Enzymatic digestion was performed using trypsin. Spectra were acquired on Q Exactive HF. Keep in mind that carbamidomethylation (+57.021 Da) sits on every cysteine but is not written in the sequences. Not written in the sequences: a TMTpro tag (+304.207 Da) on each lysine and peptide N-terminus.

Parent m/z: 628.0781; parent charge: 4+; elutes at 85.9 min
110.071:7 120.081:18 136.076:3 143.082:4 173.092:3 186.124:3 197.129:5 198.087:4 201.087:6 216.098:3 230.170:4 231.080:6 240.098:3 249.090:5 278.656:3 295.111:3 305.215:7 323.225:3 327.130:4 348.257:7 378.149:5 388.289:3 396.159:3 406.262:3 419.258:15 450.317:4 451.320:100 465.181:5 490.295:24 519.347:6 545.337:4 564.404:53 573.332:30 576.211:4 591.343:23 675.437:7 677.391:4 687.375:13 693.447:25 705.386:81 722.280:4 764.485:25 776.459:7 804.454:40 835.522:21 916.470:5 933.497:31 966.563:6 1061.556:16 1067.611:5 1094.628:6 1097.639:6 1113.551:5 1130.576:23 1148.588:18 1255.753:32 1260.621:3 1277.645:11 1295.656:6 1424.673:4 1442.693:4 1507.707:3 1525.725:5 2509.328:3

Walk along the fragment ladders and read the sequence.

The uncharged mass of the precursor at m/z 628.0781 (4+) is 2508.283 Da.

y-ion series, C-terminus onward, starting at 19.018 (water plus a proton):
y1 451.320: +432.302 = K(+304.21)
y2 564.404: +113.084 = L/I
y3 693.447: +129.043 = E
y4 764.485: +71.038 = A
y5 835.522: +71.037 = A
y6 966.563: +131.041 = M
y7 1067.611: +101.048 = T
From the end of the y ladder to the whole peptide (MH+): 1441.68 = an unread stretch

b series from the N-terminal end, starting value H+ (1.007):
b1 419.258: +418.251 = N with the terminal +304.21
b2 490.295: +71.037 = A
b3 591.343: +101.048 = T
b4 705.386: +114.043 = N
b5 804.454: +99.068 = V
b6 933.497: +129.043 = E
b7 1061.556: +128.059 = Q
b8 1148.588: +87.032 = S
b9 1295.656: +147.068 = F
b10 1442.693: +147.037 = M(+15.99)

With a calculated mass of 2508.285 Da, NATNVEQSFM(ox)TMAAEIK is the matched peptide. Telling L from I takes more than these masses.

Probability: 0.99
Identified fragments: imm(F) 120.081, internal-AA 143.082, internal-AT 173.092, internal-TN-H2O 198.087, internal-AE 201.087, internal-TN 216.098, internal-M(ox)T-H2O 231.080, internal-M(ox)T 249.090, internal-FM(ox) 295.111, cleaved tag 305.215, internal-FM(ox)T-H2O 378.149, internal-FM(ox)T 396.159, b1 419.258, y1 451.320, b2 490.295, y2 564.404, b3-H2O 573.332, b3 591.343, y3-H2O 675.437, a4 677.391, b4-H2O 687.375, y3 693.447, b4 705.386, y4 764.485, a5 776.459, b5 804.454, y5 835.522, b6-NH3 916.470, b6 933.497, y6 966.563, b7 1061.556, y7 1067.611, b8-H2O 1130.576, b8 1148.588, b9-H2O 1277.645, b9 1295.656, b10-H2O 1424.673, b10 1442.693, b11-H2O 1525.725